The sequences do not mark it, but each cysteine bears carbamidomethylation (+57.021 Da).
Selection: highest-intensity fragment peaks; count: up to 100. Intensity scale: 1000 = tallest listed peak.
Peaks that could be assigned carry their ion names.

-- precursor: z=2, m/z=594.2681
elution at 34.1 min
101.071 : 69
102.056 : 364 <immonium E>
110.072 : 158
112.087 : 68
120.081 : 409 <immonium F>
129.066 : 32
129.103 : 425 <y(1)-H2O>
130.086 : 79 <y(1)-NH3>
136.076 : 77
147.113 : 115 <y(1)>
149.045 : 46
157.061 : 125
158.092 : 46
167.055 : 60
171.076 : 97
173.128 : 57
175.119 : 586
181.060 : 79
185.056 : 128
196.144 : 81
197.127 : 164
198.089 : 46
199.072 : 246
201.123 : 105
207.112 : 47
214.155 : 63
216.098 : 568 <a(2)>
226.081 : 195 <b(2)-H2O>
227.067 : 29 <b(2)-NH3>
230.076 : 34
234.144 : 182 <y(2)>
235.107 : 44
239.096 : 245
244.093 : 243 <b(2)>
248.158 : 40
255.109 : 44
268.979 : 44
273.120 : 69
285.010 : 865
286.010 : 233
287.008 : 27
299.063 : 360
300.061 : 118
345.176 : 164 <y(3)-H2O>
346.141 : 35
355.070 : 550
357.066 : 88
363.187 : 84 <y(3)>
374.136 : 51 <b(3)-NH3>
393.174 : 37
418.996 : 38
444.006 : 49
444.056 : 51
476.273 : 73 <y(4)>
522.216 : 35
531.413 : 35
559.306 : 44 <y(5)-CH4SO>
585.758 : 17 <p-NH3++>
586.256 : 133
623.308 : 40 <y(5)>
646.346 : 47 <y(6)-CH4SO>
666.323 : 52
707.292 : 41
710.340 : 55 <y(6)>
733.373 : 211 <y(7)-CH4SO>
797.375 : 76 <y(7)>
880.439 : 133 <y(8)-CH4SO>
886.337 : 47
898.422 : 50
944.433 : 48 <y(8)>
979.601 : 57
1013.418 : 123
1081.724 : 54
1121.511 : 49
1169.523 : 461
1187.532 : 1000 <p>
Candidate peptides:
* NEFSSM[Oxidation]LESK	confident
Calculated mass: 1186.5176 Da
Intensity explained: 42%
Bonds covered: 8 of 9
Protein match: Protein GrpE (grpE, A0A0B7GTD2)
Location: 132-141

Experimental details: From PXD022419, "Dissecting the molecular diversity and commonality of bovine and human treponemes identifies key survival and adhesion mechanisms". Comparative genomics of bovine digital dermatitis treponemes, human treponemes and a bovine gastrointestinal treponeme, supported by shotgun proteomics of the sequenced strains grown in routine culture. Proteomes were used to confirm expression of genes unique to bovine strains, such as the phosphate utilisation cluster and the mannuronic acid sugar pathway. Recorded for this sample: material: cell pellet. The sample was digested using trypsin. Which instrument? Q Exactive.